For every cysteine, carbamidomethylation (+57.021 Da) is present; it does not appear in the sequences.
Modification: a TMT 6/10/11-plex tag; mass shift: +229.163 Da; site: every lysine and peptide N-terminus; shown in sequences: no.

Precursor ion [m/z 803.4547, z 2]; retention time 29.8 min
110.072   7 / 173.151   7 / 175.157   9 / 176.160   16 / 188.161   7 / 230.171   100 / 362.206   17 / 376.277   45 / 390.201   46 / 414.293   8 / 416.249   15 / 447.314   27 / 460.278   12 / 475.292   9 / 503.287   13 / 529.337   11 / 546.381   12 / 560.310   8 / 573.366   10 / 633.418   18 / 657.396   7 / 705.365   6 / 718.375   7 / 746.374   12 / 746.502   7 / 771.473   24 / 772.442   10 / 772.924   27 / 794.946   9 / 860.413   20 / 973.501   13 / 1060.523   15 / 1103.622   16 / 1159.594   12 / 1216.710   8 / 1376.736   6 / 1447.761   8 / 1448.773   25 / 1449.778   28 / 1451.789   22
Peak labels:
| m/z | ion |
|---|---|
| 230.171 | cleaved tag |
| 362.206 | a1 |
| 376.277 | y1 |
| 390.201 | b1 |
| 447.314 | y2 |
| 475.292 | a2 |
| 503.287 | b2 |
| 546.381 | y3 |
| 560.310 | b3 |
| 633.418 | y4 |
| 718.375 | a5 |
| 746.374 | b5 |
| 746.502 | y5 |
| 794.946 | prec-NH3++ |
| 860.413 | b6 |
| 973.501 | b7 |
| 1060.523 | b8 |
| 1103.622 | y9 |
| 1159.594 | b9 |
| 1216.710 | y10 |
Peptide: CIGGENLSVAK, 99%
Modifications: only the fixed ones; Molecular formula: C63[13C]8H122N16[15N]2O21S; Theoretical neutral mass: 1604.8962 Da; Intensity explained: 61%; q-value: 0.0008; From protein: 26S proteasome non-ATPase regulatory subunit 5 (PSMD5, Q16401); Residues: 133-143; Observed mass: 1604.895 Da; Termini: one end was not made by the enzyme

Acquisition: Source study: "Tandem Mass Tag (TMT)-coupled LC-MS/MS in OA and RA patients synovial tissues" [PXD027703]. Species: Homo sapiens. Experimental condition: run type: fraction series; material: synovial tissue; mixed groups: rheumatoid arthritis pools and osteoarthritis pools; extract: high pH reversed-phase peptide fraction. Protease: trypsin. Measured on Q Exactive (HCD).